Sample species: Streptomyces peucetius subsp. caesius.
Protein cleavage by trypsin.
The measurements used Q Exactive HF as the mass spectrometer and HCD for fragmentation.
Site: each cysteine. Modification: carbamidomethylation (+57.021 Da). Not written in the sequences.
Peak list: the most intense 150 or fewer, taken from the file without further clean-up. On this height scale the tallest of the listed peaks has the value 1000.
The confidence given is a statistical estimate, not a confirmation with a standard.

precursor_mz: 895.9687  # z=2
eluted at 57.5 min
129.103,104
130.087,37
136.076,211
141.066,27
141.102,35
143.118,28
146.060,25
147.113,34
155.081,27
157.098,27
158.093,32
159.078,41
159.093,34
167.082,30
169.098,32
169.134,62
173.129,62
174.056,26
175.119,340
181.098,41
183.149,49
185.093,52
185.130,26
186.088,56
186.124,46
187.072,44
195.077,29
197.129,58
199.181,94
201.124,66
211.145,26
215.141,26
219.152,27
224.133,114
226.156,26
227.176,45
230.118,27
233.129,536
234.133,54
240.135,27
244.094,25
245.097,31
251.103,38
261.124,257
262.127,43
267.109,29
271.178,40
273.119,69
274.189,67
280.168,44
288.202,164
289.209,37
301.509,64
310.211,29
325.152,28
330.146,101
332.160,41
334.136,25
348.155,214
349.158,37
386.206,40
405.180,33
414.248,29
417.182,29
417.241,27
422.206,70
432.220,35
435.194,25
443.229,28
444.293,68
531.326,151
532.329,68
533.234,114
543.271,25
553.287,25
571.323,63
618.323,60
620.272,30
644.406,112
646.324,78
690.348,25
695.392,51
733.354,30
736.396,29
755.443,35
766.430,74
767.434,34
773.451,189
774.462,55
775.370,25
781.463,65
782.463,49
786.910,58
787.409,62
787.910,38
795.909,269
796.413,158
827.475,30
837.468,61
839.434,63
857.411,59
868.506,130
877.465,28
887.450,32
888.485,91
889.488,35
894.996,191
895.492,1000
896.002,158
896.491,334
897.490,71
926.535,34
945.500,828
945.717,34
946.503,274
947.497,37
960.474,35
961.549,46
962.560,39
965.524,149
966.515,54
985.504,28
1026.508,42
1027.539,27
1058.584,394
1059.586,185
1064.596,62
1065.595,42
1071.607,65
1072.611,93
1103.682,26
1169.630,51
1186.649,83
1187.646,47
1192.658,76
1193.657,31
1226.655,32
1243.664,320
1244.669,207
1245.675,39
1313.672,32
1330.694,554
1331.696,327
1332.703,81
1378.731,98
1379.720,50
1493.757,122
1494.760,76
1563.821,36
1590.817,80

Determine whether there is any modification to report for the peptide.
No, nothing to report.

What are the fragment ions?
175.119 = y1, 274.189 = y2, 444.293 = y4, 531.326 = y5, 644.406 = y6, 773.451 = y7, 888.485 = y8, 945.500 = y9, 1058.584 = y10, 1186.649 = y11, 1243.664 = y12, 1330.694 = y13, 1493.757 = y14, 1590.817 = y15, 795.909 = y15²⁺, 839.434 = y16²⁺, 201.124 = b2, 733.354 = b7, 158.093 = y1-NH3, 755.443 = y7-H2O, 1169.630 = y11-NH3, 1226.655 = y12-NH3, 1313.672 = y13-NH3, 786.910 = y15-H2O²⁺, 787.409 = y15-NH3²⁺, 280.168 = b3-H2O, 443.229 = b4-H2O, 173.129 = a2, 887.450 = prec-NH3²⁺, 157.098 = int. SP-CO, 167.082 = int. SP-H2O, 185.093 = int. SP, 186.088 = int. GQ, 233.129 = int. PY-CO, 251.103 = int. YS, 261.124 = int. PY, 273.119 = int. SGQ, 330.146 = int. SPY-H2O, 348.155 = int. SPY, 386.206 = int. SGQL, 405.180 = int. PYSG, 533.234 = int. PYSGQ, 646.324 = int. PYSGQL, 136.076 = immonium Y, 234.133 = int. PY-CO isotope, 262.127 = int. PY isotope, 349.158 = int. SPY isotope, 787.910 = y15-NH3²⁺ isotope, 796.413 = y15²⁺ isotope, 889.488 = y8 isotope, 946.503 = y9 isotope, 1059.586 = y10 isotope, 1187.646 = y11 isotope, 1244.669 = y12 isotope, 1245.675 = y12 2nd isotope, 1331.696 = y13 isotope, 1332.703 = y13 2nd isotope, 1494.760 = y14 isotope

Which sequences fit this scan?
1. LSPYSGQLGDELSGLVR, probability 99%
Probable second peptide in the scan: LLGQGEQVQAAYMLIR [z=2] - 227.176 = b2, 288.202 = y2, 532.329 = y4, 695.392 = y5, 766.430 = y6, 837.468 = y7, 965.524 = y8, 1064.596 = y9, 1192.658 = y10